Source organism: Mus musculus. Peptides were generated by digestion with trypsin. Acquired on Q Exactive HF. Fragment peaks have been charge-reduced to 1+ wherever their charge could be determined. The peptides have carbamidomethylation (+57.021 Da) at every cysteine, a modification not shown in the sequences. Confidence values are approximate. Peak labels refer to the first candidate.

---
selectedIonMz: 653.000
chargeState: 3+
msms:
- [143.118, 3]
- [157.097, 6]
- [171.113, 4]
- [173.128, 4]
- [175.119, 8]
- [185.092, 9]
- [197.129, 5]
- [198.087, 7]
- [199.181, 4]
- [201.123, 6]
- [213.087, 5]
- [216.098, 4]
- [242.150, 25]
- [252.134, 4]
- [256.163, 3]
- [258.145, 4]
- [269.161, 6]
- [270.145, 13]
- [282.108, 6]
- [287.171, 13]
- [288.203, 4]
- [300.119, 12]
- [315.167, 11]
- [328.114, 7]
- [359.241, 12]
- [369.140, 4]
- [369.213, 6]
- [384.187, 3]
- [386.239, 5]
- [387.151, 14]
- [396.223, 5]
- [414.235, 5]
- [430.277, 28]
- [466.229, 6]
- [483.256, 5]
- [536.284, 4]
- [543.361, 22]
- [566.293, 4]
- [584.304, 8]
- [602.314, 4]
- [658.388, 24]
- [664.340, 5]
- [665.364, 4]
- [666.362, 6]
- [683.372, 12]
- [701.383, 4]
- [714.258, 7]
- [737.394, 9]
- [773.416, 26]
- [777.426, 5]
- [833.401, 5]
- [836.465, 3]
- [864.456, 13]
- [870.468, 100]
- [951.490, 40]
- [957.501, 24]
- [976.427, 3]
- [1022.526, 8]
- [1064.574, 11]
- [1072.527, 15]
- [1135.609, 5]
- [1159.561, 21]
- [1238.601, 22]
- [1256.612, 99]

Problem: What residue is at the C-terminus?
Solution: R = arginine.

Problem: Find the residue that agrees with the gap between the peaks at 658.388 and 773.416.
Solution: Observed 115.028, residue mass 115.027, matched to aspartate (D).

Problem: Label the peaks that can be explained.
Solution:
157.097 GV internal
173.128 VT-CO internal
175.119 y1
185.092 PS internal
197.129 VP internal
198.087 b3-H2O
201.123 VT internal
213.087 PD internal
216.098 b3
256.163 GVV internal
258.145 TGV internal
282.108 PSD-H2O internal
287.171 a4
288.203 y2
300.119 PSD internal
315.167 b4
328.114 PDD internal
359.241 y3
386.239 a5
387.151 PSDS internal
396.223 b5-H2O
414.235 b5
430.277 y4
543.361 y5
584.304 b7-H2O
602.314 b7
658.388 y6
683.372 b8-H2O
701.383 b8
773.416 y7
870.468 y8
957.501 y9
1072.527 y10
1159.561 y11
1238.601 y12-H2O
1256.612 y12

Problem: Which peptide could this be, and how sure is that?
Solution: GTGVVTSVPSDSPDDLAALR
Probability: 99%

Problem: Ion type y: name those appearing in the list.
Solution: y1, y2, y3, y4, y5, y6, y7, y8, y9, y10, y11 and y12.

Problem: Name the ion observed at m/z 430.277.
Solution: m/z 430.277 is labelled y4, which refers to the last 4 residues (AALR), charge 1+.